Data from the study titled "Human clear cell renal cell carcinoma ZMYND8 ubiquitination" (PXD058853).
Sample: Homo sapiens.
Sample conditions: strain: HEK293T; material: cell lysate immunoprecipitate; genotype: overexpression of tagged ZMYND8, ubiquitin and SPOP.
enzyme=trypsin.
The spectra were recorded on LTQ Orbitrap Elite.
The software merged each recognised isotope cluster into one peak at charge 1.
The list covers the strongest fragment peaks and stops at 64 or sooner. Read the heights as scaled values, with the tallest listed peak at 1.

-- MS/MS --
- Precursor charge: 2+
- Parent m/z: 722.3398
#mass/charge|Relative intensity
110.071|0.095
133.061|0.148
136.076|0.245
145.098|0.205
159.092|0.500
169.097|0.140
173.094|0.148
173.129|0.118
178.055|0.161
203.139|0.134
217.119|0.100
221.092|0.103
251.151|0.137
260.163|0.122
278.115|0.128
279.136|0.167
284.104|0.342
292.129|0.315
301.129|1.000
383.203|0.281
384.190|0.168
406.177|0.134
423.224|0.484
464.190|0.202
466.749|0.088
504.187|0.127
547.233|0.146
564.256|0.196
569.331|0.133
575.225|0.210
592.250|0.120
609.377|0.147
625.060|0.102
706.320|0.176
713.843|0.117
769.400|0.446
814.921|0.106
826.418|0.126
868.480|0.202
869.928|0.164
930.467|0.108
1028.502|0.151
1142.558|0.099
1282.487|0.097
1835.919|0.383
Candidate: ATENC[Carbamidomethyl]VC[Carbamidomethyl]ILHNL
Confidence in the match: 99%
Mods: carbamidomethylation on C5 and carbamidomethylation on C7
Elemental formula: C59H98N18O20S2
Monoisotopic mass: 1442.6646 Da
Precursor error: +0.3 ppm
Backbone bonds with an ion: 7 of 11
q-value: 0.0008
From protein: Plakophilin-2 (PKP2, Q99959)
Position in protein: 603-614
Measured neutral mass: 1442.665 Da
Residues the ladder does not order: A1-T2, H10-L12
Matched peaks: 383.203 = y3+, 609.377 = y5+, 769.400 = y6+, 868.480 = y7+, 1028.502 = y8+, 1142.558 = y9+, 173.094 = b2+, 145.098 = a2+, 713.843 = p-NH3++, 110.071 = imm(H)